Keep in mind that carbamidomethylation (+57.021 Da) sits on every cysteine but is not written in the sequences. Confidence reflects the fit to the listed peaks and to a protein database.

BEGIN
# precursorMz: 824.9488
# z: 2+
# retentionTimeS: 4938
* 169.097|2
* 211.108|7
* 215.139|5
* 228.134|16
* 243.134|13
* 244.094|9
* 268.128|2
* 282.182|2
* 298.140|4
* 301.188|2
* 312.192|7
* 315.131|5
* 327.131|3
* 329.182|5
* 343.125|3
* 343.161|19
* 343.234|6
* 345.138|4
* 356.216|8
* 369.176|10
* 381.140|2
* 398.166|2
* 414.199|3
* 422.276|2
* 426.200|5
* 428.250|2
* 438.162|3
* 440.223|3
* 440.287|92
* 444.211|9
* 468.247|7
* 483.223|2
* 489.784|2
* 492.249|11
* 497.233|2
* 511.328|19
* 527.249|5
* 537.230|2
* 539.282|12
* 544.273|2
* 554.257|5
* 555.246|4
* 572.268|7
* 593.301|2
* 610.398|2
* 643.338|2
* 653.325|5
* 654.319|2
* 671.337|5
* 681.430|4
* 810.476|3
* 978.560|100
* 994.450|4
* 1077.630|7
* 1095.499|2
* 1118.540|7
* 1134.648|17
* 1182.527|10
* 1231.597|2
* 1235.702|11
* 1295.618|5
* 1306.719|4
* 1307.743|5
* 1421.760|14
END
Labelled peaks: int(PA) 169.097, b(2)-NH3 211.108, b(2) 228.134, int(QD) 244.094, int(PAE) 298.140, int(QDA) 315.131, int(ATGV) 329.182, b(3) 343.161, y(3) 343.234, int(DATG) 345.138, int(PAEA) 369.176, b(4) 414.199, y(4)-H2O 422.276, y(4) 440.287, int(PAEAV) 468.247, y(10)++ 489.784, b(5)-H2O 497.233, y(5) 511.328, int(PAEAVA) 539.282, a(6) 544.273, b(6)-H2O 554.257, b(6)-NH3 555.246, b(6) 572.268, y(6) 610.398, a(7) 643.338, b(7)-H2O 653.325, b(7) 671.337, y(7) 681.430, y(8) 810.476, y(10) 978.560, y(11) 1077.630, y(12) 1134.648, y(13) 1235.702, y(15) 1421.760
Peptide candidates:
1. VQDATGVPAEAVAPPVK (0.99)
Mods: none
Mass error: -0.1 ppm
Intensity explained: 76%
Protein: Uncharacterized protein (Bd0454, Q6MQL1)
Protein positions: 39-55
Species: Bdellovibrio bacteriovorus
Precursor neutral mass: 1647.883 Da
Probably mixed in: LEILSTSNAETPM(ox)TK, charge 2, m/z 825.91; its peaks: b(2) 243.134, b(3) 356.216, y(4) 492.249, y(5) 593.301, y(9) 994.450, y(10) 1095.499, y(11) 1182.527, y(12) 1295.618

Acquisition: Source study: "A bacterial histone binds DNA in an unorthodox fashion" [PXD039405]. Protein digestion was performed with trypsin. Precursors were fragmented using HCD.